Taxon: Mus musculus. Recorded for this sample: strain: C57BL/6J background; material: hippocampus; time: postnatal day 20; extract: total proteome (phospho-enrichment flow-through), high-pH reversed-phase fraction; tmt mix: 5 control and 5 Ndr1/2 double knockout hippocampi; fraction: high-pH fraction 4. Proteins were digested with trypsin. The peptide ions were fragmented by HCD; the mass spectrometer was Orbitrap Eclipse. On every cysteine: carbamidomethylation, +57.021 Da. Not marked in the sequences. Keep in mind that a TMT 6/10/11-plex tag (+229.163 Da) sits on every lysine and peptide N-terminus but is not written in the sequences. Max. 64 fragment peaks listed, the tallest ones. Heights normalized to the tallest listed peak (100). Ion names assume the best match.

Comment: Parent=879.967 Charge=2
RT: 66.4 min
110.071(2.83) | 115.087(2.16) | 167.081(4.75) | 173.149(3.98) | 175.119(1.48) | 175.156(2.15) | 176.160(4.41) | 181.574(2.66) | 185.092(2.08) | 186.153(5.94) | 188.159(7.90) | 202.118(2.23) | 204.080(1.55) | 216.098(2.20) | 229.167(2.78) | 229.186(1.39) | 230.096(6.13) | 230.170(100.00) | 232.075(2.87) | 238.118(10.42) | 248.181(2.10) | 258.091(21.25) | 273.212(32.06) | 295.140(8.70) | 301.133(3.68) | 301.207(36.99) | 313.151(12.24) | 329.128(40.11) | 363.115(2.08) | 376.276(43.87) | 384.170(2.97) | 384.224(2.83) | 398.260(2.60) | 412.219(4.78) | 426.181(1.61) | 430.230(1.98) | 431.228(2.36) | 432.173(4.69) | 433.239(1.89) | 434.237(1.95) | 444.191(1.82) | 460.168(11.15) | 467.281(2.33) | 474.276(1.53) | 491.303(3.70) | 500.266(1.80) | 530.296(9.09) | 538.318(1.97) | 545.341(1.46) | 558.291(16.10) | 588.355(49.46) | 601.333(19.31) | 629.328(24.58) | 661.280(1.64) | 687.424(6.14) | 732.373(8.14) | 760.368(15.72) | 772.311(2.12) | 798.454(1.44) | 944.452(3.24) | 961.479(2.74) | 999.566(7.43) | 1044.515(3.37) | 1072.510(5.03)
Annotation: 376.276 y1; 491.303 y2; 588.355 y3; 687.424 y4; 999.566 y7; 301.207 b1; 398.260 b2; 558.291 b3; 629.328 b4; 760.368 b5; 944.452 b7; 1072.510 b8; 474.276 y2-NH3; 798.454 y5-NH3; 273.212 a1; 530.296 a3; 601.333 a4; 732.373 a5; 1044.515 a8; 167.081 internal-PS-H2O; 185.092 internal-PS; 204.080 internal-CA-CO; 216.098 internal-SQ; 230.096 internal-PC-CO; 232.075 internal-CA; 258.091 internal-PC; 295.140 internal-PSQ-H2O; 313.151 internal-PSQ; 329.128 internal-PCA; 363.115 internal-CAM; 412.219 internal-PSQV; 444.191 internal-MPSQ; 460.168 internal-PCAM; 230.170 whole tag
Sequence: APCAMPSQVPDK (secure, 99%)
Monoisotopic mass: 1757.9210 Da
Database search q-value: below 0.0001
Species: Mus musculus
Observed mass: 1757.919 Da
Order not shown by the fragments: P6-S7